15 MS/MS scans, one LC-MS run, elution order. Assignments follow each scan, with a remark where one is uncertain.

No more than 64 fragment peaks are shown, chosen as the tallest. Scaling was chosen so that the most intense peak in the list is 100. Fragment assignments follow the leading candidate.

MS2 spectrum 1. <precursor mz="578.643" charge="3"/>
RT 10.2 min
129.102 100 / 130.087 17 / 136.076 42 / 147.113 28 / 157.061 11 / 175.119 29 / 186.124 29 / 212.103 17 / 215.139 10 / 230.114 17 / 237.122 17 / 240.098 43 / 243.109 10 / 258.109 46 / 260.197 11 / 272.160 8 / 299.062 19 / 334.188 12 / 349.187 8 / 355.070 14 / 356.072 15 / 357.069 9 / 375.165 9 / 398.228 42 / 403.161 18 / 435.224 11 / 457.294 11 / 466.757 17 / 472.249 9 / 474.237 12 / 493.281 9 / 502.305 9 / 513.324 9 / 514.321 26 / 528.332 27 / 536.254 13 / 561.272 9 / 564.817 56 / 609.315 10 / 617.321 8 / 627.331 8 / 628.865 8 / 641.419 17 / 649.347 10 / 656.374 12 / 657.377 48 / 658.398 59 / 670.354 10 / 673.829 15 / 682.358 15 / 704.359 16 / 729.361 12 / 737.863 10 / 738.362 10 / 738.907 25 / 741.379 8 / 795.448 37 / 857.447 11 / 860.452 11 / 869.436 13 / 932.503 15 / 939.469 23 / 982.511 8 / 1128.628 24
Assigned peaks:
129.102: y1-H2O
130.087: y1-NH3
136.076: immonium Y
147.113: y1
157.061: b2
186.124: GK internal
230.114: a3
240.098: b3-H2O
243.109: NQ internal
258.109: b3
260.197: y2
334.188: PVH internal
349.187: YGK internal
398.228: y7(2+)
403.161: b4-H2O
466.757: y8(2+)
564.817: y10(2+)
628.865: y11(2+)
657.377: y12(2+)
673.829: b13(2+)
737.863: b14(2+)
738.362: b14(2+) iso1
738.907: y13(2+)
795.448: y7
932.503: y8
939.469: b9
1128.628: y10
Ranking: {"(+27.99)-GATYGKPVHHGVNQLK": "85%"}

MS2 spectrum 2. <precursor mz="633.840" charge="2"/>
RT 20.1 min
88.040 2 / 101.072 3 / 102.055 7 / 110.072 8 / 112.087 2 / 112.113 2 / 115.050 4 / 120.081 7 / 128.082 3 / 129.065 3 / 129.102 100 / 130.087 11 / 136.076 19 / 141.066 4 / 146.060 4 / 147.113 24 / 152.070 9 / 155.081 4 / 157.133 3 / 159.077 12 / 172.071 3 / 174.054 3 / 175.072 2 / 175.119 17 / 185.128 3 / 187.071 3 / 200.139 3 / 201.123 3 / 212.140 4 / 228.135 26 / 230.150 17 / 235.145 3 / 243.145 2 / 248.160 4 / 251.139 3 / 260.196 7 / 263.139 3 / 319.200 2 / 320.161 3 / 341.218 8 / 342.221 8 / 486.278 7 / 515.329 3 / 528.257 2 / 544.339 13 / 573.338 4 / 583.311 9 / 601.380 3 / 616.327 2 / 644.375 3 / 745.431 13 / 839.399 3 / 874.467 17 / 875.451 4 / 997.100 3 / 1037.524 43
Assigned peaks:
102.055: immonium E
112.087: immonium R-NH3
136.076: immonium Y
175.119: y1
212.140: b2-H2O
230.150: b2
341.218: LNL internal
515.329: y4
583.311: y9(2+)
644.375: y5
745.431: y6
874.467: y7
1037.524: y8
Ranking: {"TKYETELNLR": "90%"}

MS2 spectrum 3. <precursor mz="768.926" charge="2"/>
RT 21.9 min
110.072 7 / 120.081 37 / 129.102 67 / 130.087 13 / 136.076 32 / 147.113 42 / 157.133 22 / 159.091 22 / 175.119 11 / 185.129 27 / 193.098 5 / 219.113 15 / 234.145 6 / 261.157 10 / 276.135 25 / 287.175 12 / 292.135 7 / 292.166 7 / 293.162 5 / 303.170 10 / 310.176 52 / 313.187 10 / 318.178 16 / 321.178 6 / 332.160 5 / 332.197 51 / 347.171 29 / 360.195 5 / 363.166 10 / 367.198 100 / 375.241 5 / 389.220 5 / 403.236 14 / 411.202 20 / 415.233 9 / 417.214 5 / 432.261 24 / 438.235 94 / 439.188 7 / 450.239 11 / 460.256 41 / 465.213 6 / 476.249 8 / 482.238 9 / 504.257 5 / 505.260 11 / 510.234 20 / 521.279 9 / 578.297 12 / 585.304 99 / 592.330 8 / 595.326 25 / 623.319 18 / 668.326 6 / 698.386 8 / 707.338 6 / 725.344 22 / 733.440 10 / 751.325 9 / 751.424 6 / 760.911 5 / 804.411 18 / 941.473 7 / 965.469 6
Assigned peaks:
110.072: immonium H
129.102: y1-H2O
130.087: y1-NH3
147.113: y1
234.145: y2
303.170: y3-H2O
321.178: y3
592.330: y6
733.440: b6
804.411: y8
941.473: y9
Ranking: {"(+27.99)-VLKQVHPDTGISSK": "35%"}

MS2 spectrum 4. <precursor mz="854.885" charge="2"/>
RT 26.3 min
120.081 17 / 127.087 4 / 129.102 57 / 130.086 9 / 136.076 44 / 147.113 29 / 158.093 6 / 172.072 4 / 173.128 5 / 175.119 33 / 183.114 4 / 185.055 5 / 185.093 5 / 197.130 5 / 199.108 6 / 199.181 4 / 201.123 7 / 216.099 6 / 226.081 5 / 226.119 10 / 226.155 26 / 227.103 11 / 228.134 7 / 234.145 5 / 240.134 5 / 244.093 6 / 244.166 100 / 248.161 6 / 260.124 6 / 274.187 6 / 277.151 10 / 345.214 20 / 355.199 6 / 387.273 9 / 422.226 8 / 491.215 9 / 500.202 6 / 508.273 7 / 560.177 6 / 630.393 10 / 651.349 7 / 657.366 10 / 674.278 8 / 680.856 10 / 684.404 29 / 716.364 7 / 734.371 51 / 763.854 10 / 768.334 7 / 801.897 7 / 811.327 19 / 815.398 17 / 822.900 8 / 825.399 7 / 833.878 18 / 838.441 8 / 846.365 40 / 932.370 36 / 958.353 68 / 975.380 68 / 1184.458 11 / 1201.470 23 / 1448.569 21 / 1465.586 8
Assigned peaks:
129.102: y1-H2O
130.086: y1-NH3
136.076: immonium Y
147.113: y1
199.108: TP internal
226.155: y2-H2O
227.103: PE internal
244.166: y2
345.214: y3
491.215: PEYT internal
508.273: y4
674.278: b5
716.364: y6-H2O
734.371: y6
846.365: precursor-NH3(2+)
958.353: b7-NH3
975.380: b7
1184.458: b9-NH3
1201.470: b9
1448.569: b11-NH3
1465.586: b11
Ranking: {"(+43.01)-SREEEWDPEYTPK": "60%"}

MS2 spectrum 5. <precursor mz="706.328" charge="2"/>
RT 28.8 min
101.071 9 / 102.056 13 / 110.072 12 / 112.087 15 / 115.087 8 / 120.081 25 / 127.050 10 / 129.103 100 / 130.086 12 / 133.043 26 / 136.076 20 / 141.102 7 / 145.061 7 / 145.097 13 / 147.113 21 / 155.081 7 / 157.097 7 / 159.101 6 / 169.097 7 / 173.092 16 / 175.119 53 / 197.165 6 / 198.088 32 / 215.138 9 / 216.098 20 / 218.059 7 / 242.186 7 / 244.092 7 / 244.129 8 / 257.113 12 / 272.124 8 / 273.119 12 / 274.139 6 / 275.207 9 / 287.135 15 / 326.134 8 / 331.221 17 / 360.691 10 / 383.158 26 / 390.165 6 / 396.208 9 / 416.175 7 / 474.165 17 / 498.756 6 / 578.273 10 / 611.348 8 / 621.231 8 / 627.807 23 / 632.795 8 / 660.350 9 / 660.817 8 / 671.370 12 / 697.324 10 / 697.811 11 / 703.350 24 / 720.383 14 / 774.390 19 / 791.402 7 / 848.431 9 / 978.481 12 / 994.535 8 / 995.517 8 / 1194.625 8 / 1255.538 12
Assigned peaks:
102.056: immonium E
112.087: immonium R-NH3
120.081: immonium F
133.043: immonium C(cam)
136.076: immonium Y
175.119: y1
257.113: b2
331.221: y2
360.691: y5(2+)
390.165: PYE internal
396.208: y6(2+)
474.165: b4
578.273: y9(2+)
621.231: b5
627.807: y10(2+)
697.324: precursor-H2O(2+)
697.811: precursor-NH3(2+)
703.350: y5-NH3
720.383: y5
774.390: y6-NH3
791.402: y6
978.481: y8-NH3
995.517: y8
Ranking: {"(+27.99)-EVC(+57.02)GFAPYERR": "90%"}

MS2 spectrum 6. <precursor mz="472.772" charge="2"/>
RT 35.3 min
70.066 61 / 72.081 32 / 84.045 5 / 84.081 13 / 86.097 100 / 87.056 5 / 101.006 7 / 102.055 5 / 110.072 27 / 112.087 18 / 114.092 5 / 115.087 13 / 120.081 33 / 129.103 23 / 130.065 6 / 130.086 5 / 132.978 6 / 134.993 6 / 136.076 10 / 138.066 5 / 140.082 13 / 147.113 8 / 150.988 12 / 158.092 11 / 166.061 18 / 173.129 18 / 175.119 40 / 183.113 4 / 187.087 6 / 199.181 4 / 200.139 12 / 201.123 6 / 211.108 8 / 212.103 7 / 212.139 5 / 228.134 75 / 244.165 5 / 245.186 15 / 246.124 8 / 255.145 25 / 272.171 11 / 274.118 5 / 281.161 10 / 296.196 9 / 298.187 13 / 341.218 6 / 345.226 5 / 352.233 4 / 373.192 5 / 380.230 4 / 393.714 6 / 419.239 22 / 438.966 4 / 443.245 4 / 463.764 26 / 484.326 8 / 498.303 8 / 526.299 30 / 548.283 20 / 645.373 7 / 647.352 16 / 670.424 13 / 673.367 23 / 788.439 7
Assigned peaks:
70.066: immonium P
72.081: immonium V
84.045: immonium E-H2O
86.097: immonium L/I
102.055: immonium E
112.087: immonium R-NH3
114.092: a1
120.081: immonium F
158.092: y1-NH3
175.119: y1
255.145: y2-NH3
272.171: y2
281.161: b2-NH3
298.187: b2
380.230: b3-NH3
393.714: y6-NH3(2+)
419.239: y3
463.764: precursor-H2O(2+)
498.303: a4
526.299: b4
548.283: y4
645.373: a5
647.352: y5
673.367: b5
Ranking: {"(+27.99)-LRVEFPR": "85%"}

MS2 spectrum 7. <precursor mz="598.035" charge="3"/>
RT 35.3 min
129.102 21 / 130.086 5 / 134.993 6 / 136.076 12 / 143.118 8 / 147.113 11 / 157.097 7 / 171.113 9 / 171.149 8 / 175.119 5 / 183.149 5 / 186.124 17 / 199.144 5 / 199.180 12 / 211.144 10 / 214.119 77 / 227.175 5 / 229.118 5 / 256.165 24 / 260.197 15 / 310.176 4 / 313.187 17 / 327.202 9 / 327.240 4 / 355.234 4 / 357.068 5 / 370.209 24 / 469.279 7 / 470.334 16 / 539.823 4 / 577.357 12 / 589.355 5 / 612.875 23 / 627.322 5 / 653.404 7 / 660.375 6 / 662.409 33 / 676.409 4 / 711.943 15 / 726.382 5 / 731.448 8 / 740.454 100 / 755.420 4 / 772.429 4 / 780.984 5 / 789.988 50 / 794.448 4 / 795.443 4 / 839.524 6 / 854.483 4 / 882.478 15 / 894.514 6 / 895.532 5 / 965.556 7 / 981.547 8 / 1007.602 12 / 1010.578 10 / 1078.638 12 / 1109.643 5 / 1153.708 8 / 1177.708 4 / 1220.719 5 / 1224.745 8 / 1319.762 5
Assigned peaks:
129.102: y1-H2O
130.086: y1-NH3
143.118: VA-CO internal
147.113: y1
157.097: VG internal
171.113: VA internal
171.149: VV-CO internal
183.149: PI-CO internal
186.124: a2
199.144: VV internal
199.180: IL-CO internal
211.144: PI internal
214.119: b2
227.175: IL internal
229.118: ID internal
256.165: VVG internal
260.197: y2
313.187: b3
327.202: GVVA internal
355.234: VVGV internal
370.209: b4
469.279: b5
470.334: y4
577.357: y11(2+)
612.875: y12(2+)
653.404: y13-H2O(2+)
662.409: y13(2+)
711.943: y14(2+)
731.448: y15-H2O(2+)
740.454: y15(2+)
780.984: y16-H2O(2+)
789.988: y16(2+)
839.524: y17(2+)
1153.708: y11
1224.745: y12
Ranking: {"(+43.01)-AVVGVVAGGGRIDKPILK": "85%"}

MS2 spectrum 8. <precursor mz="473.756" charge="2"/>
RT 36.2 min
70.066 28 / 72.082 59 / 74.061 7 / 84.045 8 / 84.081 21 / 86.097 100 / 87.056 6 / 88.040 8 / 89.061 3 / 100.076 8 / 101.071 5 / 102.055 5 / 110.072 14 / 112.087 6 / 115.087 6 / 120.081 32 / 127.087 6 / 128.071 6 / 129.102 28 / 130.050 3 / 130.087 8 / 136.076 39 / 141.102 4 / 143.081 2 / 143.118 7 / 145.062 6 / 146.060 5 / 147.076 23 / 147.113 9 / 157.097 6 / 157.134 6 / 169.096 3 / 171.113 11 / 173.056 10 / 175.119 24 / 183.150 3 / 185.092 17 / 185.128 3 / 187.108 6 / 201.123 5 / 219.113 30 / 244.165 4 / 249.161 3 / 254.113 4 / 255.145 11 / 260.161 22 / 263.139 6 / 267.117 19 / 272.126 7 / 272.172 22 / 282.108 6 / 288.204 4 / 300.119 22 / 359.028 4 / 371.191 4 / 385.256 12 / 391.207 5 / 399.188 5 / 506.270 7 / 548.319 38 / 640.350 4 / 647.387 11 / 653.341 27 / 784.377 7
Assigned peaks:
70.066: immonium P
72.082: immonium V
86.097: immonium L/I
88.040: immonium D
100.076: a1
112.087: immonium R-NH3
128.071: b1
136.076: immonium Y
145.062: GD-CO internal
157.097: a2
173.056: GD internal
175.119: y1
185.092: b2
255.145: y2-NH3
263.139: VY internal
272.126: a3
272.172: y2
282.108: b3-H2O
300.119: b3
371.191: a4
385.256: y3
399.188: b4
548.319: y4
647.387: y5
Ranking: {"(+27.99)-VGDVYIPR": "85%"}

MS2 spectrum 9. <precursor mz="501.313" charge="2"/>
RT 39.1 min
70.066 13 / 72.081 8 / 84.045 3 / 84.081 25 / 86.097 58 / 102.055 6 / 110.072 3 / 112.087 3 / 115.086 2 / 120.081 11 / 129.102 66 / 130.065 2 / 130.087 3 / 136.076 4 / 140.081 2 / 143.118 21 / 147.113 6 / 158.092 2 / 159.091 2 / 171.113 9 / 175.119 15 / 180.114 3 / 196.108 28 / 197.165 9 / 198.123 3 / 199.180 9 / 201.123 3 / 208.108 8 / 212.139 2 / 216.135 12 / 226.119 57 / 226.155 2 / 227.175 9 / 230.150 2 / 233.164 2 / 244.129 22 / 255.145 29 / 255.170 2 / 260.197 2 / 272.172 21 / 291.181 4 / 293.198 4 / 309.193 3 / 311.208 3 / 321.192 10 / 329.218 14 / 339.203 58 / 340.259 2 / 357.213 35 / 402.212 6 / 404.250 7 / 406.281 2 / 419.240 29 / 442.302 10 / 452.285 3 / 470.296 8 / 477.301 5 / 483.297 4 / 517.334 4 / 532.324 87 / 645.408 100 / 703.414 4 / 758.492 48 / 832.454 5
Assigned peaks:
70.066: immonium P
84.081: immonium K-NH3
86.097: immonium L/I
112.087: immonium R-NH3
120.081: immonium F
158.092: y1-NH3
175.119: y1
199.180: LI-CO internal
216.135: a2
226.119: b2-H2O
227.175: LI internal
244.129: b2
255.145: y2-NH3
272.172: y2
329.218: a3
339.203: b3-H2O
340.259: LIL internal
357.213: b3
402.212: y3-NH3
419.240: y3
442.302: a4
452.285: b4-H2O
470.296: b4
532.324: y4
645.408: y5
758.492: y6
Ranking: {"(+27.99)-SKLILFPR": "85%"}

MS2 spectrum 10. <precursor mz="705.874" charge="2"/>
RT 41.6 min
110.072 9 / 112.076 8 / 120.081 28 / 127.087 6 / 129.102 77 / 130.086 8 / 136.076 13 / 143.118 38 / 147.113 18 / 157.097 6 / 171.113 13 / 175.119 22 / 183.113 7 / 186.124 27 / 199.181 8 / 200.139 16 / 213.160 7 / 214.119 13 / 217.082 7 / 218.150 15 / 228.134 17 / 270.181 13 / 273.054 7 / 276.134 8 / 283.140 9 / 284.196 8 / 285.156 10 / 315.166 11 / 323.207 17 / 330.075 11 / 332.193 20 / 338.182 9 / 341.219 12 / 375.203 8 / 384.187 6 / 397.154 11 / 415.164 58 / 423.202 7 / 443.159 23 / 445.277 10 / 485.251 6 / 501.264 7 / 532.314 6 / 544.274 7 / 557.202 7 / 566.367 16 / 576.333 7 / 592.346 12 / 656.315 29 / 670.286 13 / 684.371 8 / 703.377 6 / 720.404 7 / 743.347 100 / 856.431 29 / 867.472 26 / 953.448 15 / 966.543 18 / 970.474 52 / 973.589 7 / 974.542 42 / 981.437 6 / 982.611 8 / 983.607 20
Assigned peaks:
120.081: immonium F
129.102: y1-H2O
130.086: y1-NH3
147.113: y1
200.139: y2-H2O
218.150: y2
315.166: y3-NH3
332.193: y3
445.277: y4
544.274: b5
576.333: y10(2+)
592.346: y5
703.377: y6-NH3
720.404: y6
867.472: y7
966.543: y8
Ranking: {"(+43.01)-TDGKVFQFLNAK": "70%", "TDGK(+43.01)VFQFLNAK": "15%"}

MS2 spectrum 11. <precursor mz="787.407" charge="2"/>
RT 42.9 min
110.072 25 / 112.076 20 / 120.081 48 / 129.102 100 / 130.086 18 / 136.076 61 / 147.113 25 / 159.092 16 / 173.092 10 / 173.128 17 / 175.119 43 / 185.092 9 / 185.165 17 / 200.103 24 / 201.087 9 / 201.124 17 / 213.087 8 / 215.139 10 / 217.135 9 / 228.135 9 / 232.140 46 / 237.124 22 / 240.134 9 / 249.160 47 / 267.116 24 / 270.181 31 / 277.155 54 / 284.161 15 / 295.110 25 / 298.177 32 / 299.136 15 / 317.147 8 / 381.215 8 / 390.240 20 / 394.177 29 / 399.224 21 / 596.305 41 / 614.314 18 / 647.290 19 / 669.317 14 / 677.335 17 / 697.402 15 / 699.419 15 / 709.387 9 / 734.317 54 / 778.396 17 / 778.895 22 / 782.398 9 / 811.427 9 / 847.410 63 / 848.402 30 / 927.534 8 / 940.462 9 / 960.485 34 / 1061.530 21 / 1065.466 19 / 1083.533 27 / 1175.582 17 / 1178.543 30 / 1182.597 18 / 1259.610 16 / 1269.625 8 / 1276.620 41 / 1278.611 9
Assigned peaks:
110.072: immonium H
136.076: immonium Y
173.128: VT-CO internal
175.119: y1
201.124: VT internal
215.139: TI internal
232.140: y2
270.181: a3
298.177: b3
299.136: TNT-H2O internal
317.147: TNT internal
381.215: b4-H2O
399.224: b4
596.305: b6-H2O
614.314: b6
647.290: y5
709.387: b7-H2O
734.317: y6
778.396: precursor-H2O(2+)
778.895: precursor-NH3(2+)
847.410: y7
960.485: y8
1061.530: y9
1175.582: y10
1259.610: y11-NH3
1276.620: y11
Ranking: {"(+27.99)-LGVTNTIISHYDGR": "90%"}

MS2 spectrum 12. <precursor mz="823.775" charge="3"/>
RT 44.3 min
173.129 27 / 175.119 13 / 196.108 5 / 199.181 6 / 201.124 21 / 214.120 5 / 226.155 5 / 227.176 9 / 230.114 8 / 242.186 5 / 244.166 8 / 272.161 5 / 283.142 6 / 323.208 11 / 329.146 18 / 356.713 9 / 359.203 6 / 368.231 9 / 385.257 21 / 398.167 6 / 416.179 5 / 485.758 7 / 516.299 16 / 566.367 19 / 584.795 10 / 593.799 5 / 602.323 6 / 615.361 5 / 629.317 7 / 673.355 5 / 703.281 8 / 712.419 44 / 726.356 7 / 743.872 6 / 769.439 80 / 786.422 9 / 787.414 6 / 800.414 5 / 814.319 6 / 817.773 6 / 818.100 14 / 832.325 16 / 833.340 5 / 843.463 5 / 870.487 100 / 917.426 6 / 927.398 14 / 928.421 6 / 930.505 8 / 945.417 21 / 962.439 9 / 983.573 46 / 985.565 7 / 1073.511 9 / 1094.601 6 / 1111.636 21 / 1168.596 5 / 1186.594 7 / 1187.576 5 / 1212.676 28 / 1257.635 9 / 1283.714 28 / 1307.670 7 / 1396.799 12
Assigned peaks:
175.119: y1
196.108: b2-H2O
214.120: b2
230.114: TQ internal
242.186: LK internal
272.161: LTG internal
329.146: b3
356.713: y6(2+)
368.231: y3-NH3
385.257: y3
398.167: b4-H2O
416.179: b4
516.299: y4
584.795: b11-H2O(2+)
593.799: b11(2+)
615.361: y5
629.317: b12(2+)
703.281: b7
712.419: y6
743.872: b14(2+)
769.439: y7
800.414: b15(2+)
814.319: b8-H2O
817.773: precursor-H2O(3+)
818.100: precursor-NH3(3+)
832.325: b8
870.487: y8
917.426: a9
927.398: b9-H2O
945.417: b9
983.573: y9
1073.511: b10
1094.601: y10-NH3
1111.636: y10
1168.596: b11-H2O
1186.594: b11
1212.676: y11
1257.635: b12
1283.714: y12
1396.799: y13
Ranking: {"(+27.99)-KGDSSAEELKLATQLTGPVMPIR": "90%"}

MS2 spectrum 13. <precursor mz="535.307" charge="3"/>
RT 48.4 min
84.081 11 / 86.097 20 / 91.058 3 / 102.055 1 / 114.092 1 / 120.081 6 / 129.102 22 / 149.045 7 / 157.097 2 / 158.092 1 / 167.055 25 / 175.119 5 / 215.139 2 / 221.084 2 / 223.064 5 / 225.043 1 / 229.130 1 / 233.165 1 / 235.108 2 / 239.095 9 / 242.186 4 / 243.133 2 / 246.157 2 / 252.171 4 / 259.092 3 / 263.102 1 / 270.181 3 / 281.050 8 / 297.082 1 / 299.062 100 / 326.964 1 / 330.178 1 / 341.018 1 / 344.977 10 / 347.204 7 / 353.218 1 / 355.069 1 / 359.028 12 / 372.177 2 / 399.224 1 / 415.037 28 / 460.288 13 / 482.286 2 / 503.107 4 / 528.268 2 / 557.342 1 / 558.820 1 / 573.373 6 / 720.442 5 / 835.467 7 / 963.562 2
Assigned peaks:
84.081: immonium K-NH3
86.097: immonium L/I
102.055: immonium E
120.081: immonium F
129.102: a1
157.097: b1
158.092: y1-NH3
175.119: y1
229.130: y2-NH3
242.186: a2
246.157: y2
252.171: b2-H2O
270.181: b2
330.178: y3-NH3
347.204: y3
372.177: IEE internal
399.224: b3
460.288: y4
482.286: y8(2+)
528.268: b4
573.373: y5
720.442: y6
835.467: y7
963.562: y8
Ranking: {"(+27.99)-KIEEIKDFLLTAR": "75%"}

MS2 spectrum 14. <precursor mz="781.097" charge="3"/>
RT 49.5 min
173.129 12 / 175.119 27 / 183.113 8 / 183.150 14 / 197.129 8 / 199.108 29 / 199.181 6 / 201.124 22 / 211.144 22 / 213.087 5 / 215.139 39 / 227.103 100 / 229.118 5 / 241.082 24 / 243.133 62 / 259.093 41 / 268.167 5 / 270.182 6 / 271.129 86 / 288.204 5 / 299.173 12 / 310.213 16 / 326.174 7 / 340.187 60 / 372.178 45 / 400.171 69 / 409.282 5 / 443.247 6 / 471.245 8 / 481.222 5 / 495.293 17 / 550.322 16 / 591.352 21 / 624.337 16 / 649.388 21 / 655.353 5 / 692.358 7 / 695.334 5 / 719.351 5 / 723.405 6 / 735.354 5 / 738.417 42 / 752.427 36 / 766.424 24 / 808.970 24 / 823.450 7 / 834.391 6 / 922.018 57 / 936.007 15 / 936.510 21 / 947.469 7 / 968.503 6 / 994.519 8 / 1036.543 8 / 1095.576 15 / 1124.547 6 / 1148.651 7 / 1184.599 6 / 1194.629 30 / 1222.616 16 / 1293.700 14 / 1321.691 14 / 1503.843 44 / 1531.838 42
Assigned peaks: -
Ranking: unknown

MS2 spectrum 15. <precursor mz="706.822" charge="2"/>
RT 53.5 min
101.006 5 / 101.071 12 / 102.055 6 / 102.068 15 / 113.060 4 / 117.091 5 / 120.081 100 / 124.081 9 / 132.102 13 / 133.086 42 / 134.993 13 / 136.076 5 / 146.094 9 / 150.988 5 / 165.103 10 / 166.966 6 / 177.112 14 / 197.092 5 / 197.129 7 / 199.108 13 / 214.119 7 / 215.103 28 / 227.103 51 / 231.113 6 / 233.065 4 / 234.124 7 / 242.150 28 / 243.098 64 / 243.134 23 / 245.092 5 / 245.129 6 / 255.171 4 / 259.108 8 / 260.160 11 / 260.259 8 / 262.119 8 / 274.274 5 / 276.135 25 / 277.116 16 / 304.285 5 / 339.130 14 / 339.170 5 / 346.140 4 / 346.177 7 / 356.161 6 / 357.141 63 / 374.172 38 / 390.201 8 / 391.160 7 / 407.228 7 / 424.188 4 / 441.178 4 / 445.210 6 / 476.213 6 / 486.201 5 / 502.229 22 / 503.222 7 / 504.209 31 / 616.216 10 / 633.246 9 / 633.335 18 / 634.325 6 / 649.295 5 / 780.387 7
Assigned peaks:
101.071: immonium Q
102.055: immonium E
120.081: immonium F
132.102: y1
199.108: PE-CO internal
214.119: VN internal
215.103: a2
227.103: PE internal
234.124: NF-CO internal
242.150: y2-H2O
243.098: b2
243.134: y2-NH3
245.129: FP internal
259.108: FE-H2O internal
260.160: y2
262.119: NF internal
276.135: FQ internal
277.116: FE internal
339.130: b3-H2O
356.161: EFP-H2O internal
357.141: b3
374.172: EFP internal
390.201: y3-NH3
391.160: NFE internal
407.228: y3
424.188: FEF internal
476.213: a4
486.201: b4-H2O
502.229: PEFQ internal
504.209: b4
633.246: b5
780.387: y6
Ranking: {"(+27.99)-DVNFEFPEFQL": "80%"}

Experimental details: Species of origin: Mus musculus. The sample: strain: RAW264.7; material: macrophage cell line whole-cell lysate; time: 20 minutes; extract: anti-Gpr54 immunoprecipitation, on-bead tryptic digest. enzyme=trypsin. The mass spectrometer used was Q Exactive, with HCD as the fragmentation method.